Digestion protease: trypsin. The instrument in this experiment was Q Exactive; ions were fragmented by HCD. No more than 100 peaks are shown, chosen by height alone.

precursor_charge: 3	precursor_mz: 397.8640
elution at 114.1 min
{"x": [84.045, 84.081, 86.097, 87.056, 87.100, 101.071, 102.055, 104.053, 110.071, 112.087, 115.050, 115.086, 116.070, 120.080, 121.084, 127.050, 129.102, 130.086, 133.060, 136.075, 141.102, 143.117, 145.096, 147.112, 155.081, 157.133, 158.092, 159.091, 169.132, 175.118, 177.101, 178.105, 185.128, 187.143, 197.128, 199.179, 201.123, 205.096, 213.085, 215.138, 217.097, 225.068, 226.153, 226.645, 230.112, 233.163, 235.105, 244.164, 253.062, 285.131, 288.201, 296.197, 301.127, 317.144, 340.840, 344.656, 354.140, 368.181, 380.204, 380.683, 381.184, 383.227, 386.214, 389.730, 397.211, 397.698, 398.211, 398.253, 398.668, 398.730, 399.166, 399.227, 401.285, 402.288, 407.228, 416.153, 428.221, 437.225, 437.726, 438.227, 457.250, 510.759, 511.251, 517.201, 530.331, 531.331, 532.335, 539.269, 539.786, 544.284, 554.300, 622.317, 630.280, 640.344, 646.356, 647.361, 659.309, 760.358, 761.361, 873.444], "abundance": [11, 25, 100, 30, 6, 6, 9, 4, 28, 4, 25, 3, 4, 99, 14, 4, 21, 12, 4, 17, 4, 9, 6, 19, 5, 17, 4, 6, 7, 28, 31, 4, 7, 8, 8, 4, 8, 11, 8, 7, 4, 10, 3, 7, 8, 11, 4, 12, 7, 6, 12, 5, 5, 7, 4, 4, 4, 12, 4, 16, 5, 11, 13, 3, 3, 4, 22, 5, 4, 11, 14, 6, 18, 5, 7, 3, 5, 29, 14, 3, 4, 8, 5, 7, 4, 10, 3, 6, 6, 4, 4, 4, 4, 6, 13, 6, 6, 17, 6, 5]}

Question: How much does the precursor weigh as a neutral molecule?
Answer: A neutral mass of 1190.570 Da follows from (m/z − 1.00728) × 3.

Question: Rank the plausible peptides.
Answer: GGGFLTDHYPK
Confidence: 99%

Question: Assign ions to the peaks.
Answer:
84.081: Imm-K-NH3
86.097: Imm-L/I
87.056: a2+
87.100: Imm-L/I isotope
110.071: Imm-H
115.050: b2+
120.080: Imm-F
121.084: Imm-F isotope
129.102: y1-H2O+
130.086: y1-NH3+
136.075: Imm-Y
147.112: y1+
177.101: internal GF-CO
178.105: internal GF-CO isotope
187.143: internal LT-CO
197.128: internal LT-H2O
205.096: internal GF
215.138: internal LT
226.153: y2-H2O+
244.164: y2+
301.127: b4-H2O+
340.840: y8+++
354.140: internal TDH
380.683: y6++
381.184: y6++ isotope
407.228: y3+
416.153: internal DHY
428.221: y7-H2O++
437.225: y7++
437.726: y7++ isotope
438.227: y7++ 2nd isotope
510.759: y8++
517.201: internal TDHY
539.269: y9++
544.284: y4+
630.280: b7-H2O+
659.309: y5+
760.358: y6+
761.361: y6+ isotope
873.444: y7+